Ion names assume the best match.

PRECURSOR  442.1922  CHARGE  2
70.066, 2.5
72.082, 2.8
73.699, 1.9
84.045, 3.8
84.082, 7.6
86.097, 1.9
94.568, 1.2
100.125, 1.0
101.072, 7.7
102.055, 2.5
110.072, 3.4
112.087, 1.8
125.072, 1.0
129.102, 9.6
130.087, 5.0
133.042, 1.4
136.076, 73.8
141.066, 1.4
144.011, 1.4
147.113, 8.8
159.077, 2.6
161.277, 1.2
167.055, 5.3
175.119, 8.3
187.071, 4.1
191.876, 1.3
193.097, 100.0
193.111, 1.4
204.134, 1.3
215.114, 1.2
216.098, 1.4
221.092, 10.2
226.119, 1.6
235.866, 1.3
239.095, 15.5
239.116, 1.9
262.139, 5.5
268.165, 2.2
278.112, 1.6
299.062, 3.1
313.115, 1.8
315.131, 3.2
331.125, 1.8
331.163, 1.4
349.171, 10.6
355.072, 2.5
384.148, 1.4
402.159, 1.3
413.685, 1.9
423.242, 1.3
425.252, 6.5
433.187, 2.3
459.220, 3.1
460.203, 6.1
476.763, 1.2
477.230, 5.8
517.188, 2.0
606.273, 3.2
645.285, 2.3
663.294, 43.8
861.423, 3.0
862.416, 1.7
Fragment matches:
immonium E-H2O 84.045
immonium K-NH3 84.082
immonium Q 101.072
immonium E 102.055
y1-H2O 129.102
y1-NH3 130.087
immonium Y 136.076
y1 147.113
internal GE-CO 159.077
internal GE 187.071
a2 193.097
internal QS 216.098
b2 221.092
y4²⁺ 239.116
y2 262.139
b3 278.112
internal QSD-H2O 313.115
internal GEQ 315.131
internal QSD 331.125
y3-H2O 331.163
y3 349.171
internal GEQS 402.159
y7²⁺ 413.685
parent-H2O²⁺ 433.187
y4-H2O 459.220
y4-NH3 460.203
y4 477.230
y5 606.273
y6-H2O 645.285
y6 663.294
Candidate sequences:
- GYGEQSDK: 90%
Mods: none; Mass error: -2.4 ppm; Matched intensity: 80%; Measured neutral mass: 882.370 Da; Order not shown by the fragments: none

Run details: The proteins underwent trypsin digestion. How were the ions fragmented? By HCD.